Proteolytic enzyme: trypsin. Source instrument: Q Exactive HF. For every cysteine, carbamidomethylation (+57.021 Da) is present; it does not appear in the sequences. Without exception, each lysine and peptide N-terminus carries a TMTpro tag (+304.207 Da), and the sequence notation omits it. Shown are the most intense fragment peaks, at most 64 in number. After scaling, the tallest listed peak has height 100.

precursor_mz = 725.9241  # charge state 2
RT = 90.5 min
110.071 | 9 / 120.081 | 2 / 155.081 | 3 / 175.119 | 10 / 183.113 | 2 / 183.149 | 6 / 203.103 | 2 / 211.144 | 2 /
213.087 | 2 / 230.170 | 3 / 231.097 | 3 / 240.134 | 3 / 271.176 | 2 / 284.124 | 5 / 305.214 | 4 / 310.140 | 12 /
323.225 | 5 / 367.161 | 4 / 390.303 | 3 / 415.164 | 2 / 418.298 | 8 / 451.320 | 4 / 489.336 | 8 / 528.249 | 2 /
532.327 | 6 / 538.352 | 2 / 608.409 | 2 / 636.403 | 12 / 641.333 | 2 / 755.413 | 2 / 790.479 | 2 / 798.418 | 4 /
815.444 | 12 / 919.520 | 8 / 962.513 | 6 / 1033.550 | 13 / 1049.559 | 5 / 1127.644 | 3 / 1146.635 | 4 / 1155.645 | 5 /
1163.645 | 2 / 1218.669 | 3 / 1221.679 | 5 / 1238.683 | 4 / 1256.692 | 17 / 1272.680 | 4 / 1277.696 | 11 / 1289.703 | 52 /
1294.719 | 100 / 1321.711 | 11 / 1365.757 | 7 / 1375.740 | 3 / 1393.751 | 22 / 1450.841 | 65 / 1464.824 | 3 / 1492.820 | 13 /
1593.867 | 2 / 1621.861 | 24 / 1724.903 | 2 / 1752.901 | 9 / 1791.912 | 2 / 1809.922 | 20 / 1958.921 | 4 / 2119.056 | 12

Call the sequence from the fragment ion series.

With a charge of 2+, the precursor at m/z 725.9241 amounts to 1449.834 Da as a neutral molecule.

y fragments, read from the C-terminus, starting with one water and one proton (19.018):
y1 175.119: +156.101 = R
y? 532.327: +357.208 = a gap that this step does not resolve
y? 815.444: +283.117 = a gap that could be P + W
y? 962.513: +147.069 = F
y? 1033.550: +71.037 = A
Mass difference, last y ion to MH+: 417.29 = L/I with the terminal +304.21

b series read N-terminus first; origin at a proton (1.007):
b1 418.298: +417.291 = L/I with the terminal +304.21
b2 489.336: +71.038 = A
b3 636.403: +147.067 = F
b5 790.479: +154.076 = a gap that could be G + P
b6 919.520: +129.041 = E
b8 1163.645: +244.125 = a gap that could be F + P, or L/I + M
Interval from the last b ion to the full peptide (MH+ less H2O): 269.19 = a gap that could be L/I + R

Between the cleavages of b 1163.645 and y 175.119, by the precursor mass: 113.08 = L/I

Sequence with mass gaps: LAF(154.076 Da)E(244.125 Da)LR. L stands for leucine or isoleucine, which have the same mass.

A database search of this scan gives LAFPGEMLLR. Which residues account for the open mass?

The gap of 154.076 is PG, calculated 154.074.
The gap of 244.125 is ML, calculated 244.125.
Total: 1449.834 Da calculated, 1449.834 Da from the precursor.

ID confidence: confident, 99%
Fragment ions:
m/z 1450.841: p
m/z 1033.550: y9
m/z 636.403: b3
m/z 815.444: y7
m/z 175.119: y1
m/z 418.298: b1
m/z 919.520: b6
m/z 489.336: b2
m/z 532.327: y4
m/z 962.513: y8
m/z 798.418: y7-NH3
m/z 305.214: cleaved tag
m/z 390.303: a1
m/z 1163.645: b8
m/z 120.081: imm(F)
m/z 608.409: a3
m/z 271.176: y2-NH3
m/z 790.479: b5